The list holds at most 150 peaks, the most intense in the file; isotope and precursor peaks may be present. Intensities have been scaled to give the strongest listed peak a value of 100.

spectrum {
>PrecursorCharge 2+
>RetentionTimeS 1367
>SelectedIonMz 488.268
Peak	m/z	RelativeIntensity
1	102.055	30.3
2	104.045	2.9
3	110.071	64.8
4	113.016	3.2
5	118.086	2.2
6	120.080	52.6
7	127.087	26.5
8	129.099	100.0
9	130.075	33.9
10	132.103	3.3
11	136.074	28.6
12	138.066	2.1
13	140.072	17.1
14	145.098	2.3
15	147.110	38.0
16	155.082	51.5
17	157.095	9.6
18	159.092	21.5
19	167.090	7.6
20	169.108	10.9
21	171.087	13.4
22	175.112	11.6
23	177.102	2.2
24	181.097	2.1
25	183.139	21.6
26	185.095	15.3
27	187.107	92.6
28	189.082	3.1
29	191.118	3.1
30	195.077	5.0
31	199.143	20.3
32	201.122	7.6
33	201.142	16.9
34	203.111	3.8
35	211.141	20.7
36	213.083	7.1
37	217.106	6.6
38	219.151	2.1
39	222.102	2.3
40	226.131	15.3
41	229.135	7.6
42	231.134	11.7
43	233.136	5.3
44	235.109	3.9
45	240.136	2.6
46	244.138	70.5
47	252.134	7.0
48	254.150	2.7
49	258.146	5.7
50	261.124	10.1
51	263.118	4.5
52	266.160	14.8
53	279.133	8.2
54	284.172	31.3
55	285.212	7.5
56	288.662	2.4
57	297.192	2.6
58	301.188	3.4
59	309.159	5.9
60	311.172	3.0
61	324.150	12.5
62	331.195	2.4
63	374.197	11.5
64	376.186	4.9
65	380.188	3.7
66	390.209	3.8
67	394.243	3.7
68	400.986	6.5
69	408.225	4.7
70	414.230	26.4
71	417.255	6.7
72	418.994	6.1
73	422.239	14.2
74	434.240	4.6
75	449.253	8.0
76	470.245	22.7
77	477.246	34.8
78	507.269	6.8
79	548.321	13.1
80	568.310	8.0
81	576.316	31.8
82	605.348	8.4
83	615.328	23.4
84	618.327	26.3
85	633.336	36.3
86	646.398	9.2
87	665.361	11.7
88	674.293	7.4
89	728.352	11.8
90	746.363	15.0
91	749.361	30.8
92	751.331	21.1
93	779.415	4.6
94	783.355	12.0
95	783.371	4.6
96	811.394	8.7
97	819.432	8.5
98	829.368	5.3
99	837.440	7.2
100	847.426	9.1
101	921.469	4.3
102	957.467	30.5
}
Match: GVPGPPGAVGPA, probability 99%
Chemical formula: C44H70N12O13
Backbone bonds with an ion: 7 of 11
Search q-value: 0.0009
Neutral mass: 974.521 Da
Order not shown by the fragments: G1-V2, P6-G7, V9-G10, P11-A12
Identified fragments: 157.10 is b2; 187.11 is y2; 254.15 is b3; 311.17 is b4; 390.21 is b5-H2O; 408.23 is b5; 414.23 is y5; 568.31 is y7; 615.33 is b8-H2O; 633.34 is b8; 665.36 is y8; 819.43 is y10

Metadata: Enzyme used for proteolysis: trypsin.